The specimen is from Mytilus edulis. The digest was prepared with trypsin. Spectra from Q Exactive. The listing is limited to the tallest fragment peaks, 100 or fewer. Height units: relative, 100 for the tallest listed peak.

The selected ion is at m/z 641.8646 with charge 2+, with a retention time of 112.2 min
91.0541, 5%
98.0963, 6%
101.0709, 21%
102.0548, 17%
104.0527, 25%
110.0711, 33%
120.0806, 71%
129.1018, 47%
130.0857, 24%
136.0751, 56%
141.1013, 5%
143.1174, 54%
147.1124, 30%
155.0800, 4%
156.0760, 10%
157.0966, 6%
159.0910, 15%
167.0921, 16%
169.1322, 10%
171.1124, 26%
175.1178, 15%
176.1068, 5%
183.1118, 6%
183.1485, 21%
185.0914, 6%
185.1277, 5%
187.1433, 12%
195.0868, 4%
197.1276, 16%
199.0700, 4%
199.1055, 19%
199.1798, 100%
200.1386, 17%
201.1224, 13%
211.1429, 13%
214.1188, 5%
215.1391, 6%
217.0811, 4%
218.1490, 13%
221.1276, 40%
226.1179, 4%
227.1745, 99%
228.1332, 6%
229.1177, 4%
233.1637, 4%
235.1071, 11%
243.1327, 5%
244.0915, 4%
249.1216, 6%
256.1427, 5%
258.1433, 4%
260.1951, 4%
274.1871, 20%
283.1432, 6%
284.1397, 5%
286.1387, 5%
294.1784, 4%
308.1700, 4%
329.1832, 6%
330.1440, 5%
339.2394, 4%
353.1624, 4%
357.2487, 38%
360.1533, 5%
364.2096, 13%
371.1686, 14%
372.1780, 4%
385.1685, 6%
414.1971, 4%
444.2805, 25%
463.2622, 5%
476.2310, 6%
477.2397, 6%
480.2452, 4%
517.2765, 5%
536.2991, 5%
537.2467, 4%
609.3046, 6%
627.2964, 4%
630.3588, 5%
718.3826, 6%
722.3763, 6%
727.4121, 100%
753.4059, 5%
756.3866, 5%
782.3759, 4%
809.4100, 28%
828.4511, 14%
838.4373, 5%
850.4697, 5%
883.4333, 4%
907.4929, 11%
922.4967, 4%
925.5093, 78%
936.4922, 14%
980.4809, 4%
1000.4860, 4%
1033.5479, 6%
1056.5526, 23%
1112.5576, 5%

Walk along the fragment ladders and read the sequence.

Precursor (2+) at m/z 641.8646: neutral mass 1281.715 Da.

y series | from C-terminus | start H2O + H+ (19.018):
y1 147.1124: +128.0946 = K
y2 260.1951: +113.0827 = L/I
y3 357.2487: +97.0536 = P
y4 444.2805: +87.0318 = S
y5 630.3588: +186.0783 = W
y6 727.4121: +97.0533 = P
y7 828.4511: +101.0390 = T
y8 925.5093: +97.0582 = P
y9 1056.5526: +131.0433 = M
From: last y ion; to: whole peptide (MH+); difference: 226.17 = perhaps L/I + L/I

Sequence with mass gaps: [226.17 Da]MPTPWSPLK. L = Leu or Ile.

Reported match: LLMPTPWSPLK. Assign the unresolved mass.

226.17 = LL (calculated 226.168)
The whole peptide comes to 1281.716 Da, against 1281.715 measured.

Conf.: almost certain, 99%
Fragment matches: 104.05 -> immonium M | 129.10 -> y1-H2O | 130.09 -> y1-NH3 | 147.11 -> y1 | 157.10 -> internal-SP-CO | 159.09 -> immonium W | 171.11 -> internal-PT-CO | 183.15 -> internal-PL-CO | 185.09 -> internal-SP | 199.11 -> internal-PT | 199.18 -> a2 | 211.14 -> internal-PL | 227.17 -> b2 | 256.14 -> internal-PW-CO | 260.20 -> y2 | 284.14 -> internal-PW | 339.24 -> y3-H2O | 353.16 -> internal-PWS-H2O | 357.25 -> y3 | 364.21 -> y6++ | 371.17 -> internal-PWS | 444.28 -> y4 | 463.26 -> y8++ | 630.36 -> y5 | 727.41 -> y6 | 828.45 -> y7 | 907.49 -> y8-H2O | 925.51 -> y8 | 1056.55 -> y9
Probably mixed in: DFPLSGYVEVR [z=2] - 175.12 -> y1 | 274.19 -> y2 | 360.15 -> b3 | 722.38 -> y6 | 809.41 -> y7 | 922.50 -> y8